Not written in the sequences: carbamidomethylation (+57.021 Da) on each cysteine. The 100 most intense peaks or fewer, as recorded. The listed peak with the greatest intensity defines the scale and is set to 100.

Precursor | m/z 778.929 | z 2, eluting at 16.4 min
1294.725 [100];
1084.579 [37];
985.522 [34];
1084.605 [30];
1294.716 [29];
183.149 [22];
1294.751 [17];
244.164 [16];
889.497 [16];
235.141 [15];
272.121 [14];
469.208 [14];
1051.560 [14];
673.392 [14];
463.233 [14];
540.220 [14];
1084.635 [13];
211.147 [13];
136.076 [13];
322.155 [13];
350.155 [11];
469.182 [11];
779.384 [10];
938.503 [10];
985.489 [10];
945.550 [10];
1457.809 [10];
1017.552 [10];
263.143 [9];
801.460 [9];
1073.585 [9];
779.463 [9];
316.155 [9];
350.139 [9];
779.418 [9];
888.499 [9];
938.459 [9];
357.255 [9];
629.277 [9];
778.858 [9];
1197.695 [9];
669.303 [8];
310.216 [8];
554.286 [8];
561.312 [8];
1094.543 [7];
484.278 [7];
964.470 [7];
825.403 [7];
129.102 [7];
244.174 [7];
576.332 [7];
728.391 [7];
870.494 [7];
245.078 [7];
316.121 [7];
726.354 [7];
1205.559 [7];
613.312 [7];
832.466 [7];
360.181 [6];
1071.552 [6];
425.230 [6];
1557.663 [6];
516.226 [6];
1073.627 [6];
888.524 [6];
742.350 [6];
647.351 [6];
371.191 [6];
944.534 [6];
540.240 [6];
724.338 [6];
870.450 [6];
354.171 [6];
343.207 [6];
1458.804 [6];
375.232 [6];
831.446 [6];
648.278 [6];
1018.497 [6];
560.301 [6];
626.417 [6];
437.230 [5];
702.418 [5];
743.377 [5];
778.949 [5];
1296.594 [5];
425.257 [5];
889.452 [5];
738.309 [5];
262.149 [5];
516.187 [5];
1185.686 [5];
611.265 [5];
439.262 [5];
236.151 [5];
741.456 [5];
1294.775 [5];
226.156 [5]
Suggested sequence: VYPIVDEDGVLLPK (confident, 99%)
Molecular formula: C73H117N15O22 | Share of listed intensity explained: 29% | Backbone bonds with an ion: 10 of 13 | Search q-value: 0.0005
Peaks accounted for: 129.102 (y1-H2O) | 136.076 (immonium Y) | 226.156 (y2-H2O) | 235.141 (a2) | 244.164 (y2) | 263.143 (b2) | 357.255 (y3) | 554.286 (int PIVDE) | 626.417 (y6) | 741.456 (y7) | 870.494 (y8) | 985.522 (y9) | 1084.579 (y10) | 1197.695 (y11) | 1294.725 (y12) | 1457.809 (y13) | 1458.804 (y13 isotope)

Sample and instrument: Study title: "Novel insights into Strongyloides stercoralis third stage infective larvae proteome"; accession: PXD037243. Sample from Strongyloides stercoralis. Conditions of this sample: material: infective third-stage larvae (iL3); time: 3 days agar plate culture; extract: RapiGest SF in TEAB lysate, tryptic digest. The digesting enzyme was trypsin. Instrument: TripleTOF 5600.